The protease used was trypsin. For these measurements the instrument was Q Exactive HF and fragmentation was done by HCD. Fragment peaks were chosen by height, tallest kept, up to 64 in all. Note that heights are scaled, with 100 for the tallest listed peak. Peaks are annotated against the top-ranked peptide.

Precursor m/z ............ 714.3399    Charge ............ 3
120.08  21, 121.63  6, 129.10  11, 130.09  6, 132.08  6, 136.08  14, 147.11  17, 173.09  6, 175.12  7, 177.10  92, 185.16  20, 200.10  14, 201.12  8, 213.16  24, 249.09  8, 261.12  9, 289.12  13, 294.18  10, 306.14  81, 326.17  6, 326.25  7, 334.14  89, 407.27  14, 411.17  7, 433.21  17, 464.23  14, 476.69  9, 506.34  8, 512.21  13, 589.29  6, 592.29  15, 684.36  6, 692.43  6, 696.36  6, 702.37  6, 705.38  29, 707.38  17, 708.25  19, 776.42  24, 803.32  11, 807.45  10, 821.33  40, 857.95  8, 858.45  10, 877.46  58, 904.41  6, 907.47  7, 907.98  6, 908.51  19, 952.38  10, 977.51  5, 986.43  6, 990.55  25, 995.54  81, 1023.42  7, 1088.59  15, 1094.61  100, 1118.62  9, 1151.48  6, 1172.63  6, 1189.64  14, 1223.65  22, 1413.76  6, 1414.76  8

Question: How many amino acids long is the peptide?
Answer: Peptide length = 19 residues.

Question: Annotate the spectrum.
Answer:
- y1, 147.11
- y4, 464.23
- y5, 592.29
- y6, 705.38
- y7, 776.42
- y8, 877.46
- y9, 990.55
- y10, 1118.62
- y11, 1189.64
- b2, 249.09
- b6, 708.25
- b7, 821.33
- b8, 952.38
- b9, 1023.42
- b10, 1151.48
- y1-18, 129.10
- y1-17, 130.09
- y11-17, 1172.63
- b7-18, 803.32

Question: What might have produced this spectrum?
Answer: M[+15.9949]TTDENIMAQLTALQSETK (prob. 0.99)

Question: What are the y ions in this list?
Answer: y1, y4, y5, y6, y7, y8, y9, y10 and y11.